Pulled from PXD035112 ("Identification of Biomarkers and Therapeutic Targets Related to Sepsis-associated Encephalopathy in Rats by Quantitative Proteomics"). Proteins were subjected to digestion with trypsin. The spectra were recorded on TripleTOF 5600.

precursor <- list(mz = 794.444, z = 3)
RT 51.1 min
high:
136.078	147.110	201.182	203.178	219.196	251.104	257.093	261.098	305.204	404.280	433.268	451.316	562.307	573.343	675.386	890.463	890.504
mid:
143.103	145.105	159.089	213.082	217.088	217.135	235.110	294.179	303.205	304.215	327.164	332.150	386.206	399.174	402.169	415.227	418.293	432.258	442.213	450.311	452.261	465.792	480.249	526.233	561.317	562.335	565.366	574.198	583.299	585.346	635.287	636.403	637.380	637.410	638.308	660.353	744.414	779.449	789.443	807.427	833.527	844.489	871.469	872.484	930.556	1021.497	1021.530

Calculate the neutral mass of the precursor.
2380.310 Da, found by subtracting 1.00728 from the m/z and multiplying the difference by 3.

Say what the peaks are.
562.307 is b2, 451.316 is y1, 433.268 is b1, 890.504 is b5, 675.386 is b3, 930.556 is y5, 159.089 is immonium W, 294.179 is internal-PPV, 465.792 is y5++, 833.527 is y4, 637.410 is y2, 744.414 is b4-H2O, 872.484 is b5-H2O, 1021.530 is b6

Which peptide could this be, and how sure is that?
[iTRAQ8plex]-QELSQMLSETPPVWK[iTRAQ8plex]
Probability: 99%